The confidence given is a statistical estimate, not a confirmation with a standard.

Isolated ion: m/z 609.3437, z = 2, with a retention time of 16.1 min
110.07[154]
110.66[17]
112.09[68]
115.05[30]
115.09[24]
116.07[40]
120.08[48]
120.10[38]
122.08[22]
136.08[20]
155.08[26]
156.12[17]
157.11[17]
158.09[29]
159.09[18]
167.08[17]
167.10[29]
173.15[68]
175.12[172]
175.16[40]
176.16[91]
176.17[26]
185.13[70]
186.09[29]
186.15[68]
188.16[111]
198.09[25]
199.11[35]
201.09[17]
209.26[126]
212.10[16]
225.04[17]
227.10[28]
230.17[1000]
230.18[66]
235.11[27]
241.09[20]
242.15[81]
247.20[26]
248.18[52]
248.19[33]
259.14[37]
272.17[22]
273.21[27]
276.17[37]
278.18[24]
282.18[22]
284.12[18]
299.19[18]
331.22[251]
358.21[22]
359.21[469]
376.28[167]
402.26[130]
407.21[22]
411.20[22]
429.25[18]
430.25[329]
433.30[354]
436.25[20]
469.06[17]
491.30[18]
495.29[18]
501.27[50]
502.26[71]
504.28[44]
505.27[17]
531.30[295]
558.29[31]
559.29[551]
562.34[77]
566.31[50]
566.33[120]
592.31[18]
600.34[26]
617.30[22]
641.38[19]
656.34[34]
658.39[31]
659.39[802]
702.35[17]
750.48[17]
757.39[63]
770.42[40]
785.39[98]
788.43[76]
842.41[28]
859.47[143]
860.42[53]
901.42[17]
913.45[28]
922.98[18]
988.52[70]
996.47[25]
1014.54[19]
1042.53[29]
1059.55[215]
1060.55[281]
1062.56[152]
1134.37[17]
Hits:
* [TMT6plex]-EAEPEGK[TMT6plex], 99%
Chemical formula: C47[13C]8H90N10[15N]2O18 | Calculated monoisotopic mass: 1216.6705 Da | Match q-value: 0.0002 | Protein match: MICAL-like protein 1 (MICALL1, Q8N3F8) | Residues: 828-834 | Protein's organism: Homo sapiens | Neutral mass: 1216.673 Da | Stretches of unproven order: none
Assignments:
y1	376.28
y2	433.30
y3	562.34
y4	659.39
y5	788.43
y6	859.47
b1	359.21
b2	430.25
b3	559.29
b4	656.34
b5	785.39
b6	842.41
y4-18	641.38
y5-18	770.42
a1	331.22
a2	402.26
a3	531.30
a5	757.39
parent-18^2+	600.34
int EP-28	199.11
int AE	201.09
int EP	227.10
int PEG	284.12
cleaved tag	230.17

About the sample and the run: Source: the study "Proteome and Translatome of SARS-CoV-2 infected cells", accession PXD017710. The sample derives from Homo sapiens. Sample conditions: run type: fraction series; material: cells; fraction: 1. The enzyme used for digestion was trypsin. The peptide ions were fragmented by HCD; the mass spectrometer was Q Exactive HF.